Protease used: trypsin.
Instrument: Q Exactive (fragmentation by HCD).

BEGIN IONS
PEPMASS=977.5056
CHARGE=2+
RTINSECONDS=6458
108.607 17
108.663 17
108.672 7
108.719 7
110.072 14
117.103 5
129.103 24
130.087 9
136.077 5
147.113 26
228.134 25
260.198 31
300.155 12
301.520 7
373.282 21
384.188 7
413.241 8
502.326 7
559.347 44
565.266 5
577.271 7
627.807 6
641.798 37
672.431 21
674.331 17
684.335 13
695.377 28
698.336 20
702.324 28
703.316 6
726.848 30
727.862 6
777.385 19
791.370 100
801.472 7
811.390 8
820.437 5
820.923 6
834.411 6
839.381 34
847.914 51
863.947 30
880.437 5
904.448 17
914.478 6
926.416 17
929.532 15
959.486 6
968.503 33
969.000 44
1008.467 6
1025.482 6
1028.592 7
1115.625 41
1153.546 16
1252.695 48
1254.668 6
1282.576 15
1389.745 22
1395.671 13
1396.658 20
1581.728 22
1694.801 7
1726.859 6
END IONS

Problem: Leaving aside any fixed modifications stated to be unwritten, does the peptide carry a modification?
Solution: No, none to report.

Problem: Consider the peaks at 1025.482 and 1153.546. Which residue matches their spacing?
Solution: A gap of 128.064 fits glutamine (Q), residue mass 128.059.

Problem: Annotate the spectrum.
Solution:
mz,ion
147.113,y1 +K
260.198,y2 +L
373.282,y3 +L
502.326,y4 +E
559.347,y5 +G
672.431,y6 +I
801.472,y7 +E
929.532,y8 +Q
1028.592,y9 +V
1115.625,y10 +S
1252.695,y11 +H
1389.745,y12 +H
695.377,y12(2+)
820.437,y14(2+) +SY
1726.859,y15 +S
863.947,y15(2+)
228.134,b2 +VQ
565.266,b5 +SSY
702.324,b6 +H
839.381,b7 +H
926.416,b8 +S
1025.482,b9 +V
1153.546,b10 +Q
577.271,b10(2+)
1282.576,b11 +E
641.798,b11(2+)
1395.671,b12 +I
698.336,b12(2+)
726.848,b13(2+) +G
1581.728,b14 +E
791.370,b14(2+)
1694.801,b15 +L
847.914,b15(2+)
904.448,b16(2+) +L
129.103,y1-H2O
130.087,y1-NH3
384.188,b4-H2O
1008.467,b9-NH3
674.331,a6
811.390,a7
968.503,parent-H2O(2+)
969.000,parent-NH3(2+)
300.155,int(EIG)
413.241,int(IGEL)
110.072,imm(H)
136.077,imm(Y)

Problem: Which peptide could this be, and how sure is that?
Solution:
  VQSSYHHSVQEIGELLK	99%

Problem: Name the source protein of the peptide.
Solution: N-alpha-acetyltransferase 25, NatB auxiliary subunit (NAA25, A0A1D5P768, Gallus gallus), residues 945 to 961.